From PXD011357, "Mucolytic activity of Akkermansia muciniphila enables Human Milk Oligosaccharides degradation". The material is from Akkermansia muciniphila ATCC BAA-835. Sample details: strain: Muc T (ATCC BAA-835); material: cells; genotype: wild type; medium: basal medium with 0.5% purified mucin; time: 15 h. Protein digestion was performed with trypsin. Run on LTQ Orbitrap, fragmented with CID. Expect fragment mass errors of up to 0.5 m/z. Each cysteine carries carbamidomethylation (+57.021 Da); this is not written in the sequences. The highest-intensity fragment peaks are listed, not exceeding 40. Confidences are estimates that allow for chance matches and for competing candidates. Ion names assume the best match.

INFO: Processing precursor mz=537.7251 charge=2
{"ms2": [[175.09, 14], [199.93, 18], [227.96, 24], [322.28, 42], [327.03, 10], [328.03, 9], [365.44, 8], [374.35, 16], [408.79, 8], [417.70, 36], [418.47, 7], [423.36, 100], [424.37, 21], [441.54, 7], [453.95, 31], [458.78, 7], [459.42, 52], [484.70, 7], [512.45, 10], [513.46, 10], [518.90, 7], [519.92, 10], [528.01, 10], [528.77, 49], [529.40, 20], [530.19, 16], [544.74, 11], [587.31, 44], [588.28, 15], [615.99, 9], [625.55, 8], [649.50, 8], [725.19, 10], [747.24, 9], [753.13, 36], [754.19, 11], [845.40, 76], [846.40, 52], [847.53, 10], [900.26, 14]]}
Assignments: 175.09 = y1 +R; 322.28 = y2 +F; 459.42 = y3 +H; 587.31 = y5 +GA; 747.24 = y6 +C; 374.35 = y6^2+; 417.70 = y7^2+ +S; 615.99 = b6; 753.13 = b7 +H; 900.26 = b8 +F; 408.79 = y7-H2O^2+; 528.01 = b5-NH3; 725.19 = a7; 528.77 = prec-H2O^2+; 588.28 = y5 iso1; 754.19 = b7 iso1
Putative IDs: {"[Gln->pyro-Glu]-QESCGAHFR": 0.99}
Chemical formula: C44H63N15O15S
Precursor error: +0.7 ppm
Share of listed intensity explained: 44%
Cleavages seen: 6 of 8
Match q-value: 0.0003
Source protein: succinate dehydrogenase (Amuc_0985, B2UQS9)
Neutral mass: 1073.436 Da
Stretches of unproven order: Q1-E2, G5-A6